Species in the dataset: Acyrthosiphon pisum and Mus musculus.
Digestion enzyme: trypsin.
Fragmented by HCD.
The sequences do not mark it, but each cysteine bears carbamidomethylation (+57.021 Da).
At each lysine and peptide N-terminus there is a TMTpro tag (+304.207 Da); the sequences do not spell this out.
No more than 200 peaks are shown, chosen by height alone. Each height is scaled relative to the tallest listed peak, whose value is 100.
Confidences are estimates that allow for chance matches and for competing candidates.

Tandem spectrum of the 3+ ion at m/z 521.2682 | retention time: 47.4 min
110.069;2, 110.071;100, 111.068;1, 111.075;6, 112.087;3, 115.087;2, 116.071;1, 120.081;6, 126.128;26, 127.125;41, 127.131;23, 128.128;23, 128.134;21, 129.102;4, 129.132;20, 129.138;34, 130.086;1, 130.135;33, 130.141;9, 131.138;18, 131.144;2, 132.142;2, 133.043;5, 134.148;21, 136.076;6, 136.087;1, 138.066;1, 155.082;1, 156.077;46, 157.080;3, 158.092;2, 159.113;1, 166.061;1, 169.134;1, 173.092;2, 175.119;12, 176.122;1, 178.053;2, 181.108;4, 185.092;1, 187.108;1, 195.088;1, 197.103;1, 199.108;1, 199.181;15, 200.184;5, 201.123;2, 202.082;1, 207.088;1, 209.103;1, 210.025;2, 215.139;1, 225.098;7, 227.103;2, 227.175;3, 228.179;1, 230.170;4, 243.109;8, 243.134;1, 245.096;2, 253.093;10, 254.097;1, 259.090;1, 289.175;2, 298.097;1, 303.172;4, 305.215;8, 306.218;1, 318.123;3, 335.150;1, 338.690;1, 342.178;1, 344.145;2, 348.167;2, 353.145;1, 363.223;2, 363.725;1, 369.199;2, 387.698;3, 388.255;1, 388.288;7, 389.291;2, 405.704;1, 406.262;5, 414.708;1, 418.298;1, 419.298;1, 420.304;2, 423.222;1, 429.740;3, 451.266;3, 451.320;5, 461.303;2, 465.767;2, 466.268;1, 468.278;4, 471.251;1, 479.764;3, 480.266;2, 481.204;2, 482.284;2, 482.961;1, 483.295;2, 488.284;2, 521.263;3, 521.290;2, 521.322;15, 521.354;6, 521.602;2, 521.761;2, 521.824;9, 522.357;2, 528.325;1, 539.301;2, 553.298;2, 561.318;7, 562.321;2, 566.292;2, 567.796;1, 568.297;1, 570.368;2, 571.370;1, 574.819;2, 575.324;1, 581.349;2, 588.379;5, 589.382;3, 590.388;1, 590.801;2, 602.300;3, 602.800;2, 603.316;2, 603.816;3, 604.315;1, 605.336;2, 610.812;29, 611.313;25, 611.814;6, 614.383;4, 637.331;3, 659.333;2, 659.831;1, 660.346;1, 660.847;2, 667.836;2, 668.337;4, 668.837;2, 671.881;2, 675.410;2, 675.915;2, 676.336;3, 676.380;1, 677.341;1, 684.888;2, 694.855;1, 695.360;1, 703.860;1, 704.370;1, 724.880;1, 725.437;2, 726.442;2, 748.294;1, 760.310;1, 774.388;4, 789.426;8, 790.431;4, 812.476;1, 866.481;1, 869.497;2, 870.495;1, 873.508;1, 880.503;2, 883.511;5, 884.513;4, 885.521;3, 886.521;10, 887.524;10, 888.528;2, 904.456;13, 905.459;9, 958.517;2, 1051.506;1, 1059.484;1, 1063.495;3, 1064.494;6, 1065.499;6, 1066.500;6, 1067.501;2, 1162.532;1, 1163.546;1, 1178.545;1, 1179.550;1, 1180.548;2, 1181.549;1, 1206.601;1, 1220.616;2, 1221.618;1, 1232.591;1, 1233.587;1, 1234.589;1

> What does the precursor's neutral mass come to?
The calculation (m/z − 1.00728) × 3 returns 1560.783 Da.

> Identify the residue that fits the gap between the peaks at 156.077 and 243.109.
The match is serine (S): gap 87.032, residue mass 87.032.

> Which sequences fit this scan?
RHCSLFDVSH
Estimated confidence: fairly confident, 95%
Alternatives: none

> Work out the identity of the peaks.
110.071 [imm. H] | 111.075 [imm. H M+1] | 112.087 [imm. R-NH3] | 120.081 [imm. F] | 126.128 [reporter ion] | 127.125 [reporter ion] | 127.131 [reporter ion] | 128.128 [reporter ion] | 128.134 [reporter ion] | 129.132 [reporter ion] | 129.138 [reporter ion] | 130.135 [reporter ion] | 130.141 [reporter ion] | 131.138 [reporter ion] | 131.144 [reporter ion] | 132.142 [reporter ion] | 133.043 [imm. C(cam)] | 134.148 [reporter ion] | 138.066 [y1-H2O+] | 156.077 [y1+] | 157.080 [y1+ M+1] | 159.113 [internal VS-CO] | 187.108 [internal VS] | 201.123 [internal SL] | 225.098 [y2-H2O+] | 243.109 [y2+] | 298.097 [internal HC] | 305.215 [whole tag] | 306.218 [whole tag M+1] | 342.178 [y3+] | 414.708 [b4-NH3++] | 423.222 [b4++] | 471.251 [b5-NH3++] | 479.764 [b5++] | 480.266 [b5++ M+1] | 553.298 [b6++] | 581.349 [b2-NH3+] | 602.300 [b7-NH3++] | 602.800 [b7-NH3++ M+1] | 610.812 [b7++] | 611.313 [b7++ M+1] | 611.814 [b7++ M+2] | 660.346 [b8++] | 694.855 [b9-H2O++] | 695.360 [b9-H2O++ M+1] | 703.860 [b9++] | 958.517 [b5+] | 1220.616 [b7+] | 1221.618 [b7+ M+1]